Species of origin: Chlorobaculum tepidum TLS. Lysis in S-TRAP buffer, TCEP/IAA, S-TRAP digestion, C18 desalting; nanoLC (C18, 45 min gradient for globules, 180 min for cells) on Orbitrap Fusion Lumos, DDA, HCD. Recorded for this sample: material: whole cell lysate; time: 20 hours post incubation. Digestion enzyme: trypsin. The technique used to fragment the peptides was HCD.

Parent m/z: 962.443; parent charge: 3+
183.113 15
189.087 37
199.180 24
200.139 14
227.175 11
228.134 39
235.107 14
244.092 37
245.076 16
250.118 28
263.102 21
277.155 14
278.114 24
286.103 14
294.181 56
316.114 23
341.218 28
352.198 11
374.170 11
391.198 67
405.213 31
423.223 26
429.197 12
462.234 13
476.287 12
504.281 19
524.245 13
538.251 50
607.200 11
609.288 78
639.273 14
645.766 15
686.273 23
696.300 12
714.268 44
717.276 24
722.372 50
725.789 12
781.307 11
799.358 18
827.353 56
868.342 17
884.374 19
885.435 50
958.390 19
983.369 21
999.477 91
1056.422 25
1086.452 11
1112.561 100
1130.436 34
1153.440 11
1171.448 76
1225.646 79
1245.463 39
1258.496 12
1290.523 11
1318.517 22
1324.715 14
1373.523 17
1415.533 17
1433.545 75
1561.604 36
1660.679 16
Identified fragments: 294.181 y2, 423.223 y3, 538.251 y4, 609.288 y5, 722.372 y6, 885.435 y7, 999.477 y8, 1112.561 y9, 1225.646 y10, 1324.715 y11, 189.087 b2, 714.268 b7, 827.353 b8, 884.374 b9, 1056.422 b11, 1171.448 b12, 1318.517 b13, 1433.545 b14, 717.276 b14++, 1561.604 b15, 781.307 b15++, 1660.679 b16, 277.155 y2-NH3, 405.213 y3-H2O, 286.103 b3-H2O, 1153.440 b12-H2O, 1415.533 b14-H2O, 686.273 a7, 799.358 a8, 1290.523 a13, 199.180 int(II-CO), 200.139 int(QV-CO), 227.175 int(II), 228.134 int(QV), 235.107 int(DF-CO), 244.092 int(DQ), 245.076 int(DE), 250.118 int(NY-CO), 263.102 int(DF), 278.114 int(NY), 316.114 int(ADE), 341.218 int(QVI), 352.198 int(THL), 391.198 int(INY), 429.197 int(LADE), 462.234 int(NYLA), 504.281 int(IINY)
Best candidate: STDGDTHLGGDDFDQVIINYLADEFK
Confidence: 99%
Monoisotopic mass: 2884.3039 Da; Bond coverage: 18 of 25; Taxon: Chlorobaculum tepidum; Neutral mass: 2884.307 Da; Order taken from the database: S1-T2, D3-H7, G10-D11, F25-K26